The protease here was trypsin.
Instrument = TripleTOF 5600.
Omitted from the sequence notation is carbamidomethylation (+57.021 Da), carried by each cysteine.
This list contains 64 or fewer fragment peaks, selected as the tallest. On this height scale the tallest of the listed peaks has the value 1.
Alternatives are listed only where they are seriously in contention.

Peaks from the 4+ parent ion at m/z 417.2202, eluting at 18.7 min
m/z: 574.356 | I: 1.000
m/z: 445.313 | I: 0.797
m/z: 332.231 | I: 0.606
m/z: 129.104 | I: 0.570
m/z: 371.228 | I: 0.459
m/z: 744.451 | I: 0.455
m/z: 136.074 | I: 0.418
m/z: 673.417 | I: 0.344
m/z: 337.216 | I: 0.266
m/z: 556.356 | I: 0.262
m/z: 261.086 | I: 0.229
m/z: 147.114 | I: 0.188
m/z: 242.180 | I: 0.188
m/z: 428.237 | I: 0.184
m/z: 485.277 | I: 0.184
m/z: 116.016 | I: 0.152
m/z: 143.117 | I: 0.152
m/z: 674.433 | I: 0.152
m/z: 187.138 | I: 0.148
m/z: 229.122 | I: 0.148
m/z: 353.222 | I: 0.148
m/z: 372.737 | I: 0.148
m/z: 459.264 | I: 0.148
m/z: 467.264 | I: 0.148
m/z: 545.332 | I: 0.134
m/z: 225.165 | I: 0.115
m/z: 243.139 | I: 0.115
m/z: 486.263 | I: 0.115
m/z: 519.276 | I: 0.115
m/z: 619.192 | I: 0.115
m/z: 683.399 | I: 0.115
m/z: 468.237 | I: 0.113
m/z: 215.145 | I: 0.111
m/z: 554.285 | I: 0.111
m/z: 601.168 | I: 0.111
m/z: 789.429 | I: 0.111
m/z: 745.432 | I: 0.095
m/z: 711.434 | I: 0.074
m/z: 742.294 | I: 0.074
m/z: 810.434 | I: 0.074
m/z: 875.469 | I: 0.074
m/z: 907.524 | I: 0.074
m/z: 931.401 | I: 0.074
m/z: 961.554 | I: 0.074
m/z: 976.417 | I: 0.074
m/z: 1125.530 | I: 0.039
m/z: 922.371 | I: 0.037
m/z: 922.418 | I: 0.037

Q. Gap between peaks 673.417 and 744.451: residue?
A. For a gap of 71.034, the match is alanine (A), with residue mass 71.037.

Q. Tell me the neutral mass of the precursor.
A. The value is 1664.852 Da, the product of (m/z − 1.00728) and 4.

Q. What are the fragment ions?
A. 147.114: y1, 332.231: y3, 445.313: y4, 574.356: y5, 673.417: y6, 337.216: y6 2+, 744.451: y7, 372.737: y7 2+, 907.524: y8, 371.228: b3, 485.277: b4, 243.139: b4 2+, 922.418: b7, 556.356: y5-H2O, 353.222: b3-H2O, 467.264: b4-H2O, 468.237: b4-NH3, 976.417: b8-NH3, 136.074: imm(Y)

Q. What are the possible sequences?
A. KLENCNYAVELGKK (confidence 0.99)

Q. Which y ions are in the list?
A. y1, y3, y4, y5, y6, y7 and y8.